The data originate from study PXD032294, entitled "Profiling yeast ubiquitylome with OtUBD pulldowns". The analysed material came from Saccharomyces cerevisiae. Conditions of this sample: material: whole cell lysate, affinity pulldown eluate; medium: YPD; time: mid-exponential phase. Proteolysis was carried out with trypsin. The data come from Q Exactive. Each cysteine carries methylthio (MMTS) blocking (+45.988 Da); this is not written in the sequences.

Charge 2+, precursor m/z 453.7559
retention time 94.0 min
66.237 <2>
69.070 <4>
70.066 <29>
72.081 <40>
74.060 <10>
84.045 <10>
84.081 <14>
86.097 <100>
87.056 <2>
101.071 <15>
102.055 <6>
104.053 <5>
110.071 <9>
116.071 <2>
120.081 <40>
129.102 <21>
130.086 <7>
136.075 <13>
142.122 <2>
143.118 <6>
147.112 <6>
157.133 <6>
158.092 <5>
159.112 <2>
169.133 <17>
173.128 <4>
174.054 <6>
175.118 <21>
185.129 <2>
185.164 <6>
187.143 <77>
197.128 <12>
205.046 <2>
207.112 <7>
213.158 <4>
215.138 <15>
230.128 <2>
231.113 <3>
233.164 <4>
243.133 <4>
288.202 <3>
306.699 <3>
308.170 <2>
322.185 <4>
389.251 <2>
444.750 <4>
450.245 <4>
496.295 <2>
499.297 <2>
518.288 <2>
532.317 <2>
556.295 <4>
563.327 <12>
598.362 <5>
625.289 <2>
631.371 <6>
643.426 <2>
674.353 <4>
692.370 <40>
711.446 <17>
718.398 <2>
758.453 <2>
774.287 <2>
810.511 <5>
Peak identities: {"y1 +R": 175.118, "y2 +F": 322.185, "y3 +Q": 450.245, "y4 +L": 563.327, "y5 +E": 692.370, "b2 +TI": 215.138, "y1-NH3": 158.092, "b2-H2O": 197.128, "a1": 74.060, "a2": 187.143, "p-H2O^2": 444.750, "int IE": 243.133, "imm E-H2O": 84.045, "imm L/I": 86.097, "imm Q": 101.071, "imm E": 102.055, "imm F": 120.081}
Candidates:
* TIELQFR (confidence 0.98)
Monoisotopic mass: 905.4971 Da | Bonds covered: 5 of 6 | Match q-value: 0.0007 | Protein match: Transcription initiation factor TFIID subunit 8 (TAF8, Q03750) | Residues: 328-334 | Species: Saccharomyces cerevisiae | Residues whose order the peaks leave open: T1-I2